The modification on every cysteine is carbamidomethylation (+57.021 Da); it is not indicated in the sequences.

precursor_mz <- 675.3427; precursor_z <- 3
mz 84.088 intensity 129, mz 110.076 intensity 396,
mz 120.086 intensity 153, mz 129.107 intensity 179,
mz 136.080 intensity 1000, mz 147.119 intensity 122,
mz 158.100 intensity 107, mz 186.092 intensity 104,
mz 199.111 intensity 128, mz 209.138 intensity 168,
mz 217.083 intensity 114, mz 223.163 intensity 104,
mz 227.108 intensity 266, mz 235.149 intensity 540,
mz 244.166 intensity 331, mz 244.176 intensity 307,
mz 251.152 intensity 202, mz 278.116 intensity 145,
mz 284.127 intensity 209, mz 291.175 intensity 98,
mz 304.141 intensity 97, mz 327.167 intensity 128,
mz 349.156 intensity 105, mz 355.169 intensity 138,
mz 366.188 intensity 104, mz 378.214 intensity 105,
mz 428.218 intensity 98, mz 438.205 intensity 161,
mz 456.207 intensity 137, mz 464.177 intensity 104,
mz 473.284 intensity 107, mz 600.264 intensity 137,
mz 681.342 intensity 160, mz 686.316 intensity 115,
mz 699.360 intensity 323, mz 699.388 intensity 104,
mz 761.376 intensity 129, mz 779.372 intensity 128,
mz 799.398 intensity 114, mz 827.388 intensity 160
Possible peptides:
- VYNAYDLHLHVPEGATPK	weak, 60%
Peak labels:
mz 84.088 intensity 129 "?", mz 110.076 intensity 396 "?",
mz 120.086 intensity 153 "?", mz 129.107 intensity 179 "?",
mz 136.080 intensity 1000 "?", mz 147.119 intensity 122 "?",
mz 158.100 intensity 107 "?", mz 186.092 intensity 104 "?",
mz 199.111 intensity 128 "?", mz 209.138 intensity 168 "?",
mz 217.083 intensity 114 "?", mz 223.163 intensity 104 "?",
mz 227.108 intensity 266 "?", mz 235.149 intensity 540 "a2",
mz 244.166 intensity 331 "y2", mz 244.176 intensity 307 "?",
mz 251.152 intensity 202 "?", mz 278.116 intensity 145 "?",
mz 284.127 intensity 209 "?", mz 291.175 intensity 98 "?",
mz 304.141 intensity 97 "?", mz 327.167 intensity 128 "?",
mz 349.156 intensity 105 "?", mz 355.169 intensity 138 "?",
mz 366.188 intensity 104 "?", mz 378.214 intensity 105 "?",
mz 428.218 intensity 98 "?", mz 438.205 intensity 161 "?",
mz 456.207 intensity 137 "?", mz 464.177 intensity 104 "?",
mz 473.284 intensity 107 "y5", mz 600.264 intensity 137 "?",
mz 681.342 intensity 160 "y7-H2O", mz 686.316 intensity 115 "?",
mz 699.360 intensity 323 "y7", mz 699.388 intensity 104 "?",
mz 761.376 intensity 129 "?", mz 779.372 intensity 128 "?",
mz 799.398 intensity 114 "?", mz 827.388 intensity 160 "?"

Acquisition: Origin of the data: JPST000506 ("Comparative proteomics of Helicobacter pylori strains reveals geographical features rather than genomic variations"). The digestion used trypsin.